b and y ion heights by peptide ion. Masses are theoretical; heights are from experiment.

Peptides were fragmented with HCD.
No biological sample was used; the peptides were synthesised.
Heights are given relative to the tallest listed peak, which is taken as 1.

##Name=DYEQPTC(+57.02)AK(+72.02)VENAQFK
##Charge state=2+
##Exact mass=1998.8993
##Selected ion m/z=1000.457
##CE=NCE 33
ProductMz        RA annotation
-----------------------------
  147.113      0.53        y1
  279.098      1.00        b2
  294.181      0.32        y2
  408.140      0.36        b3
  422.240      0.16        y3
  493.277      0.19        y4
  607.320      0.37        y5
  736.362      0.52        y6
  835.431      0.72        y7
 1035.547      0.42        y8
 1106.584      0.35        y9
END

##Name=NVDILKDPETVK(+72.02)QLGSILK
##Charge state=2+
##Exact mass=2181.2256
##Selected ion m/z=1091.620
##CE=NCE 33
ProductMz        RA annotation
-----------------------------
  147.113      0.14        y1
  214.119      0.47        b2
  260.197      0.11        y2
  329.146      1.00        b3
  373.281      0.06        y3
  442.230      0.47        b4
  460.313      0.04        y4
  517.334      0.15        y5
  555.314      0.11        b5
  630.419      0.16        y6
  692.906      0.08    y12^2+
  758.477      0.08        y7
  798.436      0.32        b7
  814.467      0.06    y14^2+
  958.593      0.17        y8
  985.064      0.04    y17^2+
 1057.662      0.06        y9
 1125.579      0.03       b10
 1158.709      0.07       y10
 1224.647      0.13       b11
 1384.805      0.85       y12
 1424.763      0.03       b12
 1499.832      0.36       y13
 1627.927      0.25       y14
 1741.011      0.10       y15
 1969.122      0.03       y17
END

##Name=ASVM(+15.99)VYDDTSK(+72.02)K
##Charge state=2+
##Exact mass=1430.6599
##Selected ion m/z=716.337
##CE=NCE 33
ProductMz        RA annotation
-----------------------------
  147.113      0.13        y1
  159.076      0.06        b2
  258.145      0.19        b3
  347.229      0.21        y2
  405.180      0.23        b4
  434.261      0.16        y3
  464.717      0.01     y7^2+
  504.249      0.05        b5
  535.309      0.20        y4
  587.768      0.07     y9^2+
  637.303      0.02    y10^2+
  650.336      0.17        y5
  667.312      0.03        b6
  680.819      0.04    y11^2+
  765.362      0.32        y6
  928.426      1.00        y7
 1027.494      0.67        y8
 1174.530      0.26        y9
 1273.598      0.03       y10
END

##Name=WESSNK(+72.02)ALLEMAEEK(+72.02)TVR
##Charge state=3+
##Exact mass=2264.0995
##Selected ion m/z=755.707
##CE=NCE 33
ProductMz        RA annotation
-----------------------------
  175.119      0.39        y1
  274.187      0.24        y2
  375.235      0.24        y3
  402.680      0.24     b6^2+
  438.198      0.13     b7^2+
  494.740      0.10     b8^2+
  575.351      0.32        y4
  704.394      0.56        y5
  804.352      0.17        b6
  833.436      0.77        y6
  875.389      0.32        b7
  904.473      1.00        y7
  988.473      0.34        b8
 1035.514      0.76        y8
 1101.557      0.10        b9
 1164.557      0.76        y9
 1230.600      0.13       b10
 1277.641      0.33       y10
 1390.725      0.10       y11
END

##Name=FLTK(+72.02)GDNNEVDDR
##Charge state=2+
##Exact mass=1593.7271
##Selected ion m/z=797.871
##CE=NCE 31
ProductMz        RA annotation
-----------------------------
  175.119      0.34        y1
  261.160      0.38        b2
  290.146      0.41        y2
  362.207      0.08        b3
  405.173      0.22        y3
  504.241      0.21        y4
  562.324      0.02        b4
  617.271      0.08    y10^2+
  619.345      0.02        b5
  633.284      0.08        y5
  667.795      0.14    y11^2+
  734.372      0.02        b6
  747.327      0.12        y6
  861.370      0.19        y7
  962.458      0.01        b8
  976.397      0.17        y8
 1033.418      1.00        y9
 1091.500      0.02        b9
 1233.534      0.24       y10
 1334.582      0.31       y11
END

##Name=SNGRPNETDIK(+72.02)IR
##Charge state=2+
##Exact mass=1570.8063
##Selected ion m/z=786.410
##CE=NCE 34
ProductMz        RA annotation
-----------------------------
  175.119      0.83        y1
  202.082      0.25        b2
  288.203      0.22        y2
  415.205      0.41        b4
  579.312      0.18     y9^2+
  601.403      0.78        y4
  817.478      0.12        y6
  946.520      0.12        y7
  971.418      0.83        b9
 1060.563      0.16        y8
 1084.502      0.21       b10
 1157.616      1.00        y9
 1284.618      0.33       b11
 1397.702      0.13       b12
END